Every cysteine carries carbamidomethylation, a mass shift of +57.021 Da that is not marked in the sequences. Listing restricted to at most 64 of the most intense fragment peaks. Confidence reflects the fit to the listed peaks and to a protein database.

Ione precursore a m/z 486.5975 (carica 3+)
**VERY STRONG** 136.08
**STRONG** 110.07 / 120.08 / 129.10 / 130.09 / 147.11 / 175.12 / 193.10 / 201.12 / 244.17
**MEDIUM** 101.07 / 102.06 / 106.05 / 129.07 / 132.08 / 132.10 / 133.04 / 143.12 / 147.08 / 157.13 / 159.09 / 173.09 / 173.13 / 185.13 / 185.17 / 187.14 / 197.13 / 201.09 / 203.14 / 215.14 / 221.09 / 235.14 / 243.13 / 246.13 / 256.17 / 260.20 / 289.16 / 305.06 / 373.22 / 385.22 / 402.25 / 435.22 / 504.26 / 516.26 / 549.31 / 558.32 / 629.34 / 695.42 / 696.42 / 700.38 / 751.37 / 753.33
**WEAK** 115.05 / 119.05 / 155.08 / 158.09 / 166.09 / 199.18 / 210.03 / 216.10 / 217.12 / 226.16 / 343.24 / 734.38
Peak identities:
imm. Q	101.07
imm. E	102.06
y1-H2O	129.10
y1-NH3	130.09
y1	147.11
y2-H2O	226.16
y2	244.17
y3	343.24
b3	385.22
b4	516.26
y5	558.32
b5	629.34
b6	700.38
Hits:
  IRDMIAEASQVPK: 99%
Modified residues: none; Formula: C62H108N18O20S; Calculated monoisotopic mass: 1456.7708 Da; Matched intensity: 27%; Backbone bonds with an ion: 8 of 12; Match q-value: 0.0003; Species: Mus musculus; Measured neutral mass: 1456.771 Da

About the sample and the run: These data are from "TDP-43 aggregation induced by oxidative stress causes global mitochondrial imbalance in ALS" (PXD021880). The analysed material came from Mus musculus. Cleaved with trypsin. Acquisition was done on Q Exactive HF. Note that fragments of known charge are reported as if singly charged.